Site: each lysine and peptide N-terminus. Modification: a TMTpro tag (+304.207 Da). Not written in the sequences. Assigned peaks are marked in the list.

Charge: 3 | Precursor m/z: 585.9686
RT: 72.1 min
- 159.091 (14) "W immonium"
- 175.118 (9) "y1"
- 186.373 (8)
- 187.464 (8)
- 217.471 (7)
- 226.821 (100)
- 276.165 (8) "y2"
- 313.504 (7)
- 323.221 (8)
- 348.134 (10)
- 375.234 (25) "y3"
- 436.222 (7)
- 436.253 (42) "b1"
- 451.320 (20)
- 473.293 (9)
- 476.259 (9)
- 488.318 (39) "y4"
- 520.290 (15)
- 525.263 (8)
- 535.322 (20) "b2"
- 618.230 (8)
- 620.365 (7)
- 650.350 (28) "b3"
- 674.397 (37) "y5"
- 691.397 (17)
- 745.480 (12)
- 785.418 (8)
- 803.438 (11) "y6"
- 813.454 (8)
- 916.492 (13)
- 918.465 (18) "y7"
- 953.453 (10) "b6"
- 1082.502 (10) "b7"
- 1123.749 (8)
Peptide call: MVDTSDEWIVTR, high
Modifications: only the fixed ones
Precursor mass error: +0.3 ppm
Measured neutral mass: 1754.884 Da
Order not shown by the fragments: T4-S5

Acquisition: The digesting enzyme was trypsin. What were the spectra measured on? Orbitrap Fusion Lumos.